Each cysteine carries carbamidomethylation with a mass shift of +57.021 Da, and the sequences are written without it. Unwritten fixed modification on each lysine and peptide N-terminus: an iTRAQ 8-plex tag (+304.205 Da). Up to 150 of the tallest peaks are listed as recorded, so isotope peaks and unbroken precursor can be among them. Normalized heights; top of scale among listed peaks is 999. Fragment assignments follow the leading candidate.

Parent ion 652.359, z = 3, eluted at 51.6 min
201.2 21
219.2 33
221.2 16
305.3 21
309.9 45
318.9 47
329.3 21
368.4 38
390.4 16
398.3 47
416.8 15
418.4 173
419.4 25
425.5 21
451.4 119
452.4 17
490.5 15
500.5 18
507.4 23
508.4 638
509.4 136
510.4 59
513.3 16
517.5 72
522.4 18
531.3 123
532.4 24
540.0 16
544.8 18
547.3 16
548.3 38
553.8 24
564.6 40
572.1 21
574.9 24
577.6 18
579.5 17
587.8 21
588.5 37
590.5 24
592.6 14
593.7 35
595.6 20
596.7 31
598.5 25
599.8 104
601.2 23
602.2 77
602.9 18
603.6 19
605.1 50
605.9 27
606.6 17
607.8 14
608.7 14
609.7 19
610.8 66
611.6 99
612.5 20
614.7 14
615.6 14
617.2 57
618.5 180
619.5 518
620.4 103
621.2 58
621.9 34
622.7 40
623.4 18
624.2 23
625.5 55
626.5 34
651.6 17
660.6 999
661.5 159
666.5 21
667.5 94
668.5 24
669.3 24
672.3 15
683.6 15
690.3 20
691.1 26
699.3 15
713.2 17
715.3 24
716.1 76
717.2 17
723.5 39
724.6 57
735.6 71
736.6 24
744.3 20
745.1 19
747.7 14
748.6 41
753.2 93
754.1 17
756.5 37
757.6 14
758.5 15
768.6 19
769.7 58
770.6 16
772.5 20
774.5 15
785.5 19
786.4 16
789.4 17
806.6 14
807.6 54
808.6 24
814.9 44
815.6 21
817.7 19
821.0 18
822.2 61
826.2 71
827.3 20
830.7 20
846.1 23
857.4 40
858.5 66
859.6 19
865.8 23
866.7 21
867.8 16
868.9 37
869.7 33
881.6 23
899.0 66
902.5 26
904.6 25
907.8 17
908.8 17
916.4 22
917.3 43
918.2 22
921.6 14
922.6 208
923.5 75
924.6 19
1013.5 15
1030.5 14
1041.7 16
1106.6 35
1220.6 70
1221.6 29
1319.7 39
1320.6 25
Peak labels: 418.4 -> b1; 419.4 -> b1 iso1; 451.4 -> y1; 452.4 -> y1 iso1; 508.4 -> y2; 509.4 -> y2 iso1; 517.5 -> y7(2+); 531.3 -> b2; 532.4 -> b2 iso1; 574.9 -> y8(2+); 618.5 -> y3-H2O; 619.5 -> y3-NH3; 620.4 -> y3-NH3 iso1; 660.6 -> b9(2+) or b3; 735.6 -> y4; 736.6 -> y4 iso1; 753.2 -> b11(2+); 807.6 -> b4; 808.6 -> b4 iso1; 904.6 -> b5-H2O; 922.6 -> b5; 923.5 -> b5 iso1; 1106.6 -> b7; 1220.6 -> b8; 1221.6 -> b8 iso1; 1319.7 -> b9; 1320.6 -> b9 iso1
Proposed peptide: ILEM(ox)DPSNVQGK
Match confidence: 99%
Mods: oxidation on M4
Calculated monoisotopic mass: 1954.0655 Da
Share of listed intensity explained: 51%
From protein: Protein O-mannosyl-transferase TMTC3 (Tmtc3, A6IG92)
Residues: 768-779
Residues whose order the peaks leave open: E3-M4, P6-S7

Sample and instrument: Sample: Rattus rattus. Recorded for this sample: material: INS-1E insulinoma cells; strain: INS-1E. The proteins were cleaved with trypsin. Data were collected with CID fragmentation on LTQ Orbitrap Velos. Fragments were measured at unit resolution, so match them within 0.5 m/z.